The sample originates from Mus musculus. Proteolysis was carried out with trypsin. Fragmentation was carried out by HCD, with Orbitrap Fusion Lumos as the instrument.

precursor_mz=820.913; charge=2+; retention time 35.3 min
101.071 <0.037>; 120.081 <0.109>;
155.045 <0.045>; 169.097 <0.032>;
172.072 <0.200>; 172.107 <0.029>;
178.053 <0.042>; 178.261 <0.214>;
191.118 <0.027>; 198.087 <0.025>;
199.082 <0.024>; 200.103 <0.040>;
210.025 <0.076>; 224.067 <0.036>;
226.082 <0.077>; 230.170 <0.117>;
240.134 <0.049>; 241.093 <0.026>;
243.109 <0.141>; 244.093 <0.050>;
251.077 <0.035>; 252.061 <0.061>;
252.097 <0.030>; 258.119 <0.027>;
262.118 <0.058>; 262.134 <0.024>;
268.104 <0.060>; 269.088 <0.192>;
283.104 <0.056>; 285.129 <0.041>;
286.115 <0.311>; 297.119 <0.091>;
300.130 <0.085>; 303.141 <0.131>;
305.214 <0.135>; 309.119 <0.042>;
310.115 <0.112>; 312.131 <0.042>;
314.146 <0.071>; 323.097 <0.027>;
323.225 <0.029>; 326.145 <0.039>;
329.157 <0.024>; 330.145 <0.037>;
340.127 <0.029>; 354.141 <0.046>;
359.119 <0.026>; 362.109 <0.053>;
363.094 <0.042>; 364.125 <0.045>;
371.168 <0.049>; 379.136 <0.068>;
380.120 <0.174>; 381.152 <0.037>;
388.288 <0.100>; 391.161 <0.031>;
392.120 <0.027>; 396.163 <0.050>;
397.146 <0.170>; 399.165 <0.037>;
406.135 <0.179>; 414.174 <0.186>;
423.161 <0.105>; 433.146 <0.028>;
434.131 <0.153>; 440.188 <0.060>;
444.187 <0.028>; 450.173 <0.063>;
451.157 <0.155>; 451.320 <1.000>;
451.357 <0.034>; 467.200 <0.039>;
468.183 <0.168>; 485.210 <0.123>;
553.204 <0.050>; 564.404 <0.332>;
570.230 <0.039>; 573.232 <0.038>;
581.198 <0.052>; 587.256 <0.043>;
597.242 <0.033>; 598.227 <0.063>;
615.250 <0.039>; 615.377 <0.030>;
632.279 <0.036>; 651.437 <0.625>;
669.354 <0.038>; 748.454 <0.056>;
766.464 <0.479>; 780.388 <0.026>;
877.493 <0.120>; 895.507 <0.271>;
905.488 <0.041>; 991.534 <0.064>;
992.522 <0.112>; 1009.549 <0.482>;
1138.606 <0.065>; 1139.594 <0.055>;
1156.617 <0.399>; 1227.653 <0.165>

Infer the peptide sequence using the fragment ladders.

Taking the precursor at m/z 820.913 with its charge of 2+, we get a neutral mass of 1639.811 Da.

y fragments, read from the C-terminus, starting with one water and one proton (19.018):
y1 451.320: +432.302 = K(+304.21)
y2 564.404: +113.084 = L/I
y3 651.437: +87.033 = S
y4 766.464: +115.027 = D
y5 895.507: +129.043 = E
y6 1009.549: +114.042 = N
y7 1156.617: +147.068 = F
y8 1227.653: +71.036 = A
Whole peptide (MH+) minus the last y ion: 413.17 = a gap (residues unknown)

b series | from N-terminus | start H+ (1.007):
b2 172.072: +171.065 = a gap, perhaps G + N
b3 286.115: +114.043 = N
b4 414.174: +128.059 = Q
b5 485.210: +71.036 = A
b6 632.279: +147.069 = F

The steps fix <gap 171.065>NQAFNEDSLK(+304.21), where a mass stands for residues that they leave open. L stands for leucine or isoleucine, which have the same mass.

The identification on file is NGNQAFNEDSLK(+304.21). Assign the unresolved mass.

Gap 171.065 -> NG (171.064)
The peptide's calculated mass is 1639.813 Da.

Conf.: 0.99
Peak identities: {"451.320": "y(1)+", "651.437": "y(3)+", "1009.549": "y(6)+", "766.464": "y(4)+", "1156.617": "y(7)+", "564.404": "y(2)+", "286.115": "b(3)+", "895.507": "y(5)+", "172.072": "b(2)+", "269.088": "b(3)-NH3+", "414.174": "b(4)+", "397.146": "b(4)-NH3+", "468.183": "b(5)-NH3+", "1227.653": "y(8)+", "243.109": "internal NQ", "305.214": "intact tag", "485.210": "b(5)+", "877.493": "y(5)-H2O+", "992.522": "y(6)-NH3+", "120.081": "imm. F", "300.130": "internal GNQ", "226.082": "internal NE-H2O", "314.146": "internal NQA", "1138.606": "y(7)-H2O+", "991.534": "y(6)-H2O+", "268.104": "b(3)-H2O+", "262.118": "internal FN", "748.454": "y(4)-H2O+", "1139.594": "y(7)-NH3+", "396.163": "b(4)-H2O+", "244.093": "internal NE", "371.168": "internal GNQA", "155.045": "b(2)-NH3+", "200.103": "internal QA", "467.200": "b(5)-H2O+", "615.250": "b(6)-NH3+", "669.354": "y(9)-H2O++", "101.071": "imm. Q", "632.279": "b(6)+", "391.161": "internal FNE", "172.107": "internal QA-CO", "258.119": "a(3)+", "359.119": "internal NED"}